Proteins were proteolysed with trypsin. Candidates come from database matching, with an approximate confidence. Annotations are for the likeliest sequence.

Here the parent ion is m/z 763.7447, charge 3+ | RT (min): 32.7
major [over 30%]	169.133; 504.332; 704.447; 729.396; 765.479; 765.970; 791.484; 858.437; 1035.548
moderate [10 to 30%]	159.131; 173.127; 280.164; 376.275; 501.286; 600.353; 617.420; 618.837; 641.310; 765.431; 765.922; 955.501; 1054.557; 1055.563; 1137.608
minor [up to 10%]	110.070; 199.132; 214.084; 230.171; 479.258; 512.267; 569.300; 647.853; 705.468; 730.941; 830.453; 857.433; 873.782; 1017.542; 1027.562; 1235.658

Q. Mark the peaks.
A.
376.275	y1 +K[+229.1629]
504.332	y2 +Q
617.420	y3 +I
704.447	y4 +S
791.484	y5 +S
1035.548	y7 +DE
1235.658	y9 +TV
501.286	b3 +[+229.1629]-EAA
600.353	b4 +V
729.396	b5 +E
858.437	b6 +E
955.501	b7 +P
1054.557	b8 +V
1017.542	y7-18
512.267	internal PVTVD
641.310	internal PVTVDE
230.171	intact tag
1055.563	b8 13C

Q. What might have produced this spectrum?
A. [+229.1629]-EAAVEEPVTVDESSIQK[+229.1629]
Confidence: 99%

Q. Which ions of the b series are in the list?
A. b3, b4, b5, b6, b7 and b8.

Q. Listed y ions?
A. y1, y2, y3, y4, y5, y7 and y9.